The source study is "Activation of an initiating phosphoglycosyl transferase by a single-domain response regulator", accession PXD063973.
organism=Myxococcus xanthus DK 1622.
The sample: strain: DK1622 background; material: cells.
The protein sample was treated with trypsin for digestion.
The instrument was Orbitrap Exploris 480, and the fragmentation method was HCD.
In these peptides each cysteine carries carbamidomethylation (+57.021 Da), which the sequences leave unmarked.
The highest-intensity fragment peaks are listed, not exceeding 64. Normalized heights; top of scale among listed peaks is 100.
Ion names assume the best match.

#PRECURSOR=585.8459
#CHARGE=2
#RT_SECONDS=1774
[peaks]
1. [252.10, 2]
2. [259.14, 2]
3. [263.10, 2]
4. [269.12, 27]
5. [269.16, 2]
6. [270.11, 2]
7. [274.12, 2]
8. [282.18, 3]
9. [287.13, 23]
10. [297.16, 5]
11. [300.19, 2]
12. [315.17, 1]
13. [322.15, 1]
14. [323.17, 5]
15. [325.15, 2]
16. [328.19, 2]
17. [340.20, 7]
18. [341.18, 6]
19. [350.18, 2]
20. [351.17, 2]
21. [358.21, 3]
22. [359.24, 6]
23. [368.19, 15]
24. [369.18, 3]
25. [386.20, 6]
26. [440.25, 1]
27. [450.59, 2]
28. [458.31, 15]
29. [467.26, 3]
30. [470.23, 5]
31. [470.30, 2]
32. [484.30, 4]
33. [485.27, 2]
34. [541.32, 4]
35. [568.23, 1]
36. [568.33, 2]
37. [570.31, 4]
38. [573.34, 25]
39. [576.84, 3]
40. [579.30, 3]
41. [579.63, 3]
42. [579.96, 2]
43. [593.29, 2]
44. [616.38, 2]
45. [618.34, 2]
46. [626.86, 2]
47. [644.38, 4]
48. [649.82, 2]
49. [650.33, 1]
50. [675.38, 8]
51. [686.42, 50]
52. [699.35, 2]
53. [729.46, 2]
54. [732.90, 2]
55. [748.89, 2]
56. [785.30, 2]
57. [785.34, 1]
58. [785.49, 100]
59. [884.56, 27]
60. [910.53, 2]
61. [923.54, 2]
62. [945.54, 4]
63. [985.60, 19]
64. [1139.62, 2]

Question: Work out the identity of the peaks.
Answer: 359.24 = y3; 458.31 = y4; 573.34 = y5; 686.42 = y6; 785.49 = y7; 884.56 = y8; 985.60 = y9; 287.13 = b3; 386.20 = b4; 485.27 = b5; 484.30 = y9-H2O++; 541.32 = y10-H2O++; 269.12 = b3-H2O; 270.11 = b3-NH3; 368.19 = b4-H2O; 369.18 = b4-NH3; 467.26 = b5-H2O; 259.14 = a3; 358.21 = a4; 576.84 = precursor-H2O++; 282.18 = internal TVV-H2O; 297.16 = internal NTV-H2O; 300.19 = internal TVV; 315.17 = internal NTV; 328.19 = internal VLD

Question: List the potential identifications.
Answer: ANTVVLDVLAR (0.99)